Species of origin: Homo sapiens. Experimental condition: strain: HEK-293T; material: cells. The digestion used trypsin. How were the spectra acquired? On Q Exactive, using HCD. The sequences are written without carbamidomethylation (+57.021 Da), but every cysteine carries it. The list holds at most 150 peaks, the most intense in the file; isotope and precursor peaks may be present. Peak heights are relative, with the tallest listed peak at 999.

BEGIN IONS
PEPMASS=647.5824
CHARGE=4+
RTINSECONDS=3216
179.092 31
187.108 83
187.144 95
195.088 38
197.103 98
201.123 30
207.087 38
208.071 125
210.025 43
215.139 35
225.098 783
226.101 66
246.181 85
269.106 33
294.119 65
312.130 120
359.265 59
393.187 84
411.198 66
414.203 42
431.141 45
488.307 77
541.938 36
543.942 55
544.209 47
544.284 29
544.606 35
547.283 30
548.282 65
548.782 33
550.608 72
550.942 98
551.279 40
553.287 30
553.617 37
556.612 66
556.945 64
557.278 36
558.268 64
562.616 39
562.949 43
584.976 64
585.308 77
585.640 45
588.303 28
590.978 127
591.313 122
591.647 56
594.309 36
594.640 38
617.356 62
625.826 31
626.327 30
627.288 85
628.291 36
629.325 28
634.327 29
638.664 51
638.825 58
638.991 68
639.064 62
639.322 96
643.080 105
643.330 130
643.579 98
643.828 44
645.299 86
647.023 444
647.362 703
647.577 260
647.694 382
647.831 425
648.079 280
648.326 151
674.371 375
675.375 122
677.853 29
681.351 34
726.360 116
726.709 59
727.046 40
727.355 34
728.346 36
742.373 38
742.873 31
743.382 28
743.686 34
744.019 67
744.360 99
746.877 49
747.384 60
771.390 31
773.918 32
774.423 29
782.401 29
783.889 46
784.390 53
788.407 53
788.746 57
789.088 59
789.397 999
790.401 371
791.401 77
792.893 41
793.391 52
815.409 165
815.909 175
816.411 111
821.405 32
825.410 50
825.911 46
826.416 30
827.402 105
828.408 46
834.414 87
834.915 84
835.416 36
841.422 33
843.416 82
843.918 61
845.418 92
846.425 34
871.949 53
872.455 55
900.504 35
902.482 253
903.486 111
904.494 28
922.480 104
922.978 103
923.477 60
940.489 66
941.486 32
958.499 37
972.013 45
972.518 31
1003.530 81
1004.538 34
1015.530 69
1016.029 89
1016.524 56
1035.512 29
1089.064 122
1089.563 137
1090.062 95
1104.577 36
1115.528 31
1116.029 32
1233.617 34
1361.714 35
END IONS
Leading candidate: SHSVFSVTIHMKETTIDGEELVK
How sure: very high
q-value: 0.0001; Source protein: Kinesin-like protein KIF11 (KIF11, P52732); Residues: 235-257; Taxon: Homo sapiens; Precursor neutral mass: 2586.300 Da
Fragment ions: int. SV (187.11), int. TI-CO (187.14), a2 (197.10), int. VT (201.12), b2-H2O (207.09), int. TI (215.14), b2 (225.10), b2+i (226.10), y2 (246.18), int. HM (269.11), b3-H2O (294.12), b3 (312.13), y3 (359.27), b4-H2O (393.19), b4 (411.20), b8-H2O(2+) (414.20), int. DGEE (431.14), y4 (488.31), y14(3+) (543.94), y10-NH3(2+) (544.28), b10(2+) (548.28), b10(2+)+i (548.78), b5 (558.27), b15(3+) (562.62), b15(3+)+i (562.95), y5 (617.36), y22(4+) (625.83), b6-H2O (627.29), b6-H2O+i (628.29), prec-H2O(4+) (643.08), prec-NH3(4+) (643.33), prec-NH3(4+)+i (643.58), prec-NH3(4+)+2i (643.83), b6 (645.30), prec(4+) (647.58), prec(4+)+i (647.83), prec(4+)+2i (648.08), prec(4+)+3i (648.33), y6 (674.37), y6+i (675.38), b12(2+) (677.85), b7-H2O (726.36), b13(2+) (742.37), b13(2+)+i (742.87), b20(3+) (743.69), b20(3+)+i (744.02), b20(3+)+2i (744.36), y13(2+) (746.88), y13(2+)+i (747.38), y7-H2O (771.39), b14-H2O(2+) (783.89), b14-H2O(2+)+i (784.39), y21(3+) (788.41), y21(3+)+i (788.75), y7 (789.40), y7+i (790.40), y7+2i (791.40), b14(2+) (792.89), b14(2+)+i (793.39), y14(2+) (815.41), y14(2+)+i (815.91), y14(2+)+2i (816.41), b8-H2O (827.40), b8-H2O+i (828.41), b15-H2O(2+) (834.41), b15-H2O(2+)+i (834.92), b15-H2O(2+)+2i (835.42), b15(2+) (843.42), b15(2+)+i (843.92), b8 (845.42), b8+i (846.43), y15(2+) (871.95), y15(2+)+i (872.46), y8 (902.48), y8+i (903.49), y8+2i (904.49), y16(2+) (922.48), y16(2+)+i (922.98), y16(2+)+2i (923.48), b9-H2O (940.49), b9-H2O+i (941.49), b9 (958.50), y17(2+) (972.01), y17(2+)+i (972.52), y9 (1003.53), y9+i (1004.54), y18(2+) (1015.53), y18(2+)+i (1016.03), y18(2+)+2i (1016.52), y19(2+) (1089.06), y19(2+)+i (1089.56), y19(2+)+2i (1090.06), y10 (1104.58), y11 (1233.62), y12 (1361.71)